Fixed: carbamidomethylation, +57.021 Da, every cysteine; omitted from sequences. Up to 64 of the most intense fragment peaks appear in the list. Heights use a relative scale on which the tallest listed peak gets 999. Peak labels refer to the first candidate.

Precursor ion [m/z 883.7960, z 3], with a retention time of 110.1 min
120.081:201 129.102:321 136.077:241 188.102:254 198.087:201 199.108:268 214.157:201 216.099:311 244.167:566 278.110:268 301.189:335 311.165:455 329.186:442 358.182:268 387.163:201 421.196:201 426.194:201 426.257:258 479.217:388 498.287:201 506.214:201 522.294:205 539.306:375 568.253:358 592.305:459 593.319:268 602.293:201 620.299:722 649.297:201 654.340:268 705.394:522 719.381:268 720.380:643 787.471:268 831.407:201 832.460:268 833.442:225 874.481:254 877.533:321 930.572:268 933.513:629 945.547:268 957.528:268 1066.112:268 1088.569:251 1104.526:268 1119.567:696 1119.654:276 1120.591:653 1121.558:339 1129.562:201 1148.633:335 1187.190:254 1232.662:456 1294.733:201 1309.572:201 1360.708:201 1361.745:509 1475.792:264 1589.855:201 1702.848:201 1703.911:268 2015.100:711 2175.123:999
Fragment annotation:
mz,ion
620.299,y5
719.381,y6
832.460,y7
933.513,y8
1119.567,y9
1232.662,y10
1475.792,y12
216.099,b2
329.186,b3
602.293,y5-H2O
198.087,b2-H2O
188.102,a2
301.189,a3
421.196,LFC internal
120.081,immonium F
Candidates:
* NTLFCPTINLDKLWTLVSEQTR, probable, 90%
Chemical formula: C118H189N31O36S | Calculated mass: 2648.3632 Da | Precursor mass error: +1.1 ppm | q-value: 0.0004

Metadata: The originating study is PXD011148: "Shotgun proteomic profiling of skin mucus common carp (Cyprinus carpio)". Origin (species): Cyprinus carpio. Sample details: material: skin mucus; treatment: non-exposed control; group: non-exposed control. Protease: trypsin. Instrument used: TripleTOF 5600.